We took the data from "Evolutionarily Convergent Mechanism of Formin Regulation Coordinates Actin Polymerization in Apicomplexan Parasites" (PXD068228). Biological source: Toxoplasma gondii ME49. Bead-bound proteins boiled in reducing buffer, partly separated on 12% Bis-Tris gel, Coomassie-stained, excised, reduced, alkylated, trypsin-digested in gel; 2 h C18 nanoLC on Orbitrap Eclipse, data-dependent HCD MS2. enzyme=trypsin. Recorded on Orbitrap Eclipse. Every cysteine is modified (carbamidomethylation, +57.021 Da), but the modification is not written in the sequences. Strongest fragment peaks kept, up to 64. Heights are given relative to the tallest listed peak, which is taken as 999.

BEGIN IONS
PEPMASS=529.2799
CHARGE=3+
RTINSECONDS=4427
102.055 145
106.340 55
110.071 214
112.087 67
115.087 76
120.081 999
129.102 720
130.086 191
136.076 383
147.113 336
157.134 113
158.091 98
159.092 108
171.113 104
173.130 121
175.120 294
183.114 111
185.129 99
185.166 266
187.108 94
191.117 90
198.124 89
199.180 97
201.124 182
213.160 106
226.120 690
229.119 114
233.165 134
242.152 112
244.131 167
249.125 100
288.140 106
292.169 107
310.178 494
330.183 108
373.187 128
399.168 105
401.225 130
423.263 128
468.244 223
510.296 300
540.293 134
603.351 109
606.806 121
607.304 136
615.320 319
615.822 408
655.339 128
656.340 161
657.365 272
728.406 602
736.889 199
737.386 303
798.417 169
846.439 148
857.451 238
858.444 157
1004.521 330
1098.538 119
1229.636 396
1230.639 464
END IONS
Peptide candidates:
1. LDKPQFEAFSLYK: 99%
Chemical formula: C76H112N16O21
Calculated mass: 1584.8188 Da
Matched intensity: 68%
From protein: mRNA (guanine-N(7))-methyltransferase (TGRH88_079010, A0A7J6K4J3)
Protein's organism: Toxoplasma gondii
Observed mass: 1584.818 Da
Fragment matches: 120.08 Imm-F, 129.10 y1-H2O, 226.12 int. PQ, 728.41 y6, 310.18 y2, 1230.64 y10 isotope, 615.82 y10++ isotope, 1229.64 y10, 136.08 Imm-Y, 147.11 y1, 1004.52 y8, 615.32 y10++, 737.39 y12++ isotope, 510.30 y4, 657.37 y5, 857.45 y7, 736.89 y12++, 130.09 y1-NH3, 201.12 a2, 244.13 int. DK, 858.44 b7, 102.06 Imm-E, 607.30 y10-NH3++ isotope, 423.26 y3, 606.81 y10-NH3++, 229.12 b2, 292.17 y2-H2O, 198.12 int. PQ-CO